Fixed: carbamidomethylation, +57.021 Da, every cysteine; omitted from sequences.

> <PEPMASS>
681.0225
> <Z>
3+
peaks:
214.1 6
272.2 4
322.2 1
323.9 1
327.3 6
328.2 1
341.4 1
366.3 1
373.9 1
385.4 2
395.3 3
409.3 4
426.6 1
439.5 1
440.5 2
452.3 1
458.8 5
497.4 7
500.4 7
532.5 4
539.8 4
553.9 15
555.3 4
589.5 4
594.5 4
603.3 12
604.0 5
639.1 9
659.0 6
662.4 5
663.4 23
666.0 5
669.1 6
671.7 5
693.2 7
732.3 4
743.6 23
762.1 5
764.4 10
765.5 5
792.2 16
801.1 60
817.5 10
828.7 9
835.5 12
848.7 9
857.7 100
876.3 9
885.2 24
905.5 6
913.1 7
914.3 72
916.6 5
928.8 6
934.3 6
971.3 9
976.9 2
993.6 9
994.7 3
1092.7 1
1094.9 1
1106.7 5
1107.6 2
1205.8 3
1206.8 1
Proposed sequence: SLNHILAEDIVATYDIPR isolated at M+1
Posterior probability: 40%
Lower-ranked matches: SLN[Deamidated]HILAEDIVATYDIPR - 30%
A deamidated peptide is hard to tell from a heavier isotope of the unmodified one.
Measured neutral mass: 2040.046 Da (M+1 peak)
Assigned peaks under the best match:
b16++	885.2
y5	663.4
b10++	553.9
y7	835.5
b11++	603.3
y7-H2O	817.5
y6	764.4
b15++	828.7
b16-H2O++	876.3
b12++	639.1
b9	993.6
b9++	497.4
y4	500.4
y8-H2O	916.6
b10	1106.7
y6 iso1	765.5
y2	272.2
b11-H2O++	594.5
b9 iso1	994.7
b11	1205.8
b10 iso1	1107.6
b4	452.3
b11 iso1	1206.8

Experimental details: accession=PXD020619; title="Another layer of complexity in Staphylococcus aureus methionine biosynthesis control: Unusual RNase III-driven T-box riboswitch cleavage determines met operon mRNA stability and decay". The origin of the sample is Staphylococcus aureus subsp. aureus str. Newman. Enzyme used for proteolysis: trypsin. Low-resolution MS/MS; allow 0.5 m/z on fragment masses.